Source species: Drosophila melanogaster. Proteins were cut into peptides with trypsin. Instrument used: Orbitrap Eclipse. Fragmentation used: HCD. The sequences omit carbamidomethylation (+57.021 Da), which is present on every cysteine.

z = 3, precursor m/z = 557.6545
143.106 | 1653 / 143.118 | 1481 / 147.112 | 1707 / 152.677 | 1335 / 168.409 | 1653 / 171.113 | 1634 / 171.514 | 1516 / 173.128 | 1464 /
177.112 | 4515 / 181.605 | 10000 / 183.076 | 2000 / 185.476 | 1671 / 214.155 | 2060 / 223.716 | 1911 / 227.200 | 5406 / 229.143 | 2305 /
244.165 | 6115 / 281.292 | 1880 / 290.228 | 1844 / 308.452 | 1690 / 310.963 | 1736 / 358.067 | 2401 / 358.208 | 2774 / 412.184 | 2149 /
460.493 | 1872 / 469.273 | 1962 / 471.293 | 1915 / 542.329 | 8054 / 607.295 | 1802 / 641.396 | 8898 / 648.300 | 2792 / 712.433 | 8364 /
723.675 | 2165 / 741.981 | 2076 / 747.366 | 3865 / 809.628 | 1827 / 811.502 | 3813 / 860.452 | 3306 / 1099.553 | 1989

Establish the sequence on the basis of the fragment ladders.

With m/z 557.6545 and charge 3+, the precursor has a neutral mass of 1669.942 Da.

y fragments, read from the C-terminus, starting with one water and one proton (19.018):
y1 147.112: +128.094 = K
y2 244.165: +97.053 = P
y3 358.208: +114.043 = N
y4 471.293: +113.085 = L/I
y5 542.329: +71.036 = A
y6 641.396: +99.067 = V
y7 712.433: +71.037 = A
y8 811.502: +99.069 = V
MH+ minus the last y ion: 859.45 = residues not identified by this step

Series: b; read from: N-terminus; start: a proton (1.007):
b 648.300: +647.293 = residues not identified by this step
b 747.366: +99.066 = V
b 860.452: +113.086 = L/I

Together the steps give <647.293>VLVAVALNPK, with each open stretch written as its mass. Any L could be I.

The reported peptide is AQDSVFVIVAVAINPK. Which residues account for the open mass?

647.293: AQDSVF, 647.291 by calculation
Calculated mass 1669.940 Da; observed 1669.942 Da.

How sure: high, 99%
Fragment assignments: int(VA-CO) at 143.118 | y1 at 147.112 | int(VA) at 171.113 | b2-NH3 at 183.076 | y2 at 244.165 | y3 at 358.208 | y4 at 471.293 | y5 at 542.329 | y6 at 641.396 | b6 at 648.300 | y7 at 712.433 | b7 at 747.366 | y8 at 811.502 | b8 at 860.452